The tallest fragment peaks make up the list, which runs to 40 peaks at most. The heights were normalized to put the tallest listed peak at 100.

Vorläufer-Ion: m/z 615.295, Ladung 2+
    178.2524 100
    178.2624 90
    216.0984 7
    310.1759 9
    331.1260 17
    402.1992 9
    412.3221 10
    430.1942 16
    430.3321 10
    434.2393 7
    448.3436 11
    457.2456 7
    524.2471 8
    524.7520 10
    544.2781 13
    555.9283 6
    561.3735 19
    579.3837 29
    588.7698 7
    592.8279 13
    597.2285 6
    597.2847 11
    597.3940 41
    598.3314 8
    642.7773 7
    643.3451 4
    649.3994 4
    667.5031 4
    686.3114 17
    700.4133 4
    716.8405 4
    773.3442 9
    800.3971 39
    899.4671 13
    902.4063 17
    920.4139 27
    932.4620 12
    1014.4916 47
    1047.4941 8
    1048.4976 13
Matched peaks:
- y2, 310.1759
- y3, 457.2456
- y4, 544.2781
- y7, 800.3971
- y8, 899.4671
- y9, 1014.4916
- b2, 216.0984
- b3, 331.1260
- b4, 430.1942
- b7, 686.3114
- b8, 773.3442
- b9, 920.4139
- b9-18, 902.4063
- a4, 402.1992
- int(ASFK), 434.2393
Peptide matches:
1. SQDVGQASFKY	0.99
Modifications: none
Molecular formula: C54H80N14O19
Monoisotopic mass: 1228.5724 Da
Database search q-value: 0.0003
From protein: tRNA (adenine(37)-N6)-methyltransferase (TRMO, Q9BU70)
Taxon: Homo sapiens
Observed mass: 1228.575 Da

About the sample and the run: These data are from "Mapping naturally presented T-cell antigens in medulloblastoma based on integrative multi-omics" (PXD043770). The sample was obtained from Homo sapiens. Sample conditions: material: brain tumor tissue; clinical group: medulloblastoma; extract: HLA class I immunoprecipitation (W6/32). The samples were not digested with a protease. Fragmentation by CID; spectra measured on Orbitrap Fusion Lumos.